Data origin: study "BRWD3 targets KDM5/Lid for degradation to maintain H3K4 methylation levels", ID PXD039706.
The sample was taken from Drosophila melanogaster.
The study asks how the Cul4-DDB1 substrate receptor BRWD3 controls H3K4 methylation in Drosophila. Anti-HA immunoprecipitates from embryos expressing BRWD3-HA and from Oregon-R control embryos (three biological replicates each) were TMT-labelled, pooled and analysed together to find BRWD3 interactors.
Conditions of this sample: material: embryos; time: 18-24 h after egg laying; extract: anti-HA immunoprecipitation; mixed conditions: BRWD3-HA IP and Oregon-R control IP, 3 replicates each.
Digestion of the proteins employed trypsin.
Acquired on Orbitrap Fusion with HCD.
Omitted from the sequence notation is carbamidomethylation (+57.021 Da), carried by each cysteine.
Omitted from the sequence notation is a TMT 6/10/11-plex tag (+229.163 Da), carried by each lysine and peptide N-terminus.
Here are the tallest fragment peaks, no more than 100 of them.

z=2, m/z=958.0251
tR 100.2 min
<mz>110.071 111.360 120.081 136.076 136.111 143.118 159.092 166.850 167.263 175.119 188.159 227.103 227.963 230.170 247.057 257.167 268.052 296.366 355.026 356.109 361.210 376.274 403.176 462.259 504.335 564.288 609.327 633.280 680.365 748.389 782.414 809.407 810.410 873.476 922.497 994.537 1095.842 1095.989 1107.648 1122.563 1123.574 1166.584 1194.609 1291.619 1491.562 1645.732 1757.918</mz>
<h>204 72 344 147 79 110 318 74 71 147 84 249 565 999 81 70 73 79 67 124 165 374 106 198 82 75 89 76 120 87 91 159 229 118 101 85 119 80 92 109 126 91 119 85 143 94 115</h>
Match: MTFAEIAEAAFQK [very high]
Formula: C82[13C]8H141N17[15N]2O24S | Monoisotopic mass: 1914.0327 Da | Share of listed intensity explained: 39% | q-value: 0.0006 | From protein: Proton-coupled amino acid transporter-like protein pathetic (path, Q9VT04) | Residues: 125-137 | Organism: Drosophila melanogaster | Precursor neutral mass: 1914.036 Da
Matched peaks: imm(F) 120.081; intact tag 230.170; b1 361.210; y1 376.274; b2 462.259; y2 504.335; b3 609.327; b4 680.365; b5 809.407; b6 922.497; b8 1122.563; b8+i 1123.574